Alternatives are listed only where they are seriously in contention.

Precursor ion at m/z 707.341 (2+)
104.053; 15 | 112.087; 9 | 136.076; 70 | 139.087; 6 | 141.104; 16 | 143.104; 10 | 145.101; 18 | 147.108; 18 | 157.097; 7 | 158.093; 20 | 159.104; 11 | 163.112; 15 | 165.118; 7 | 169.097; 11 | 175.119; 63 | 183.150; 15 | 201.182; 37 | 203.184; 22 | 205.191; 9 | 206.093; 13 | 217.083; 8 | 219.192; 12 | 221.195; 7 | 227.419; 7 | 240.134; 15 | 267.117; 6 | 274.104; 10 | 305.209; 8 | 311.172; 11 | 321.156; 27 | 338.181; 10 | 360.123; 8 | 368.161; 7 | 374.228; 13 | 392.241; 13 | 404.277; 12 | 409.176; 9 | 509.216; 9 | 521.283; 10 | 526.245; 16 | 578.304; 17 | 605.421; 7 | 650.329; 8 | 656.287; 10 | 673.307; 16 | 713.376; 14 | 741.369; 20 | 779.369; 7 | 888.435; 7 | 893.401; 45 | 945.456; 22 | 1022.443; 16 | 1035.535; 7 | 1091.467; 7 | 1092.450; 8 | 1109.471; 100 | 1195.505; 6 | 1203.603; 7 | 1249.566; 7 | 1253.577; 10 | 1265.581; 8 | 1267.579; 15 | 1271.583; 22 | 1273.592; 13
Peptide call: [+304.2054]-SEGYFGMYR
Conf.: near certain
Mods: an iTRAQ 8-plex tag on the N-terminus | Formula: C57[13C]7H92N15[15N]O18S | Calculated mass: 1412.6701 Da | Cleavages seen: 8 of 8 | Neutral mass: 1412.667 Da
Peak labels: 136.08 is immonium Y | 175.12 is y1 | 893.40 is y7 | 321.16 is y2-NH3 | 945.46 is b6 | 158.09 is y1-NH3 | 741.37 is b4 | 578.30 is b3 | 526.25 is y4 | 1022.44 is y8 | 673.31 is y5 | 104.05 is immonium M | 713.38 is a4 | 392.24 is b1 | 521.28 is b2 | 656.29 is y5-NH3 | 338.18 is y2 | 112.09 is immonium R-NH3 | 509.22 is y4-NH3 | 305.21 is tag ion | 888.44 is b5 | 368.16 is internal GYF

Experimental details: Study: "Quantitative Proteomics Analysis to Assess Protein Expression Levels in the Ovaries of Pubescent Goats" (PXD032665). Origin (species): Capra hircus. Experimental condition: strain: Anhui white goat; material: ovary; itraq mix: prepubertal and pubertal ovaries. The peptides result from digestion with trypsin. Note that the instrument was Q Exactive HF.